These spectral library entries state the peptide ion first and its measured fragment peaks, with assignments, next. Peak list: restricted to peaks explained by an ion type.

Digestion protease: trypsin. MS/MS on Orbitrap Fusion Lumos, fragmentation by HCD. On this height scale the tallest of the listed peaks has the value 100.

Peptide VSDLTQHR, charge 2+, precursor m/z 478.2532
(110.072,5) <imm. H>
(159.113,23) <a2>
(175.119,23) <y1>
(187.108,19) <b2>
(284.126,10) <b3-H2O>
(302.134,20) <b3>
(312.178,16) <y2>
(385.200,14) <y6 2+>
(428.717,66) <y7 2+>
(440.241,17) <y3>
(541.285,55) <y4>
(654.371,35) <y5>
(769.396,87) <y6>
(856.432,100) <y7>
Confidence: 99%

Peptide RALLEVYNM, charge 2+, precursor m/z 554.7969
(136.076,51) <imm. Y>
(150.058,14) <y1>
(247.077,17) <y2-NH3>
(264.102,22) <y2>
(278.115,18) <int(YN)>
(341.232,4) <b3>
(341.716,6) <b6 2+>
(410.138,8) <y3-NH3>
(454.314,7) <b4>
(583.358,56) <b5>
(654.432,17) <a6>
(682.428,100) <b6>
(817.498,19) <a7>
(845.492,70) <b7>
(931.537,6) <a8>
(959.532,36) <b8>
Confidence: 99%